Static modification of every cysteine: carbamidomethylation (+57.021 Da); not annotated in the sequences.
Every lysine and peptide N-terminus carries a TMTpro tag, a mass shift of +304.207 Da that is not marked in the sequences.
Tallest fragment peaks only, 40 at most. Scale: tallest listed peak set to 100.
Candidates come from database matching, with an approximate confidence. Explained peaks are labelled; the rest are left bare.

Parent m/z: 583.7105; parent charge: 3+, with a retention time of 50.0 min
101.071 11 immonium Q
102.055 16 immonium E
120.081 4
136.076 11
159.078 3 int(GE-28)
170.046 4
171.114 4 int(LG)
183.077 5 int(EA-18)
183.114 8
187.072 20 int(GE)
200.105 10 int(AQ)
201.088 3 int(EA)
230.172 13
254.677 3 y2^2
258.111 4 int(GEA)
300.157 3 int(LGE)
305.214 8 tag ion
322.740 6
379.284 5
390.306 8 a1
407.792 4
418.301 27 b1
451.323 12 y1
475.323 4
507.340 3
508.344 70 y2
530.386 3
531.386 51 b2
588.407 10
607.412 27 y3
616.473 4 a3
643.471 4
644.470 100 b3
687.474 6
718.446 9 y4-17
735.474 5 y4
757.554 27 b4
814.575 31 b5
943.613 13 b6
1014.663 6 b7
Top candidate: ILLLGEAQVGK
Confidence in the match: 99%
Theoretical neutral mass: 1748.1057 Da
Explained intensity: 85%
Backbone bonds with an ion: 10 of 10
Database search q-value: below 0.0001
Taxon: Mus musculus
Observed mass: 1748.110 Da

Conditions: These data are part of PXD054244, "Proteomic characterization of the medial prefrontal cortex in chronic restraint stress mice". The biological material was derived from Mus musculus. Experimental condition: material: medial prefrontal cortex. Cleavage enzyme: trypsin. Instrument: Orbitrap Fusion Lumos.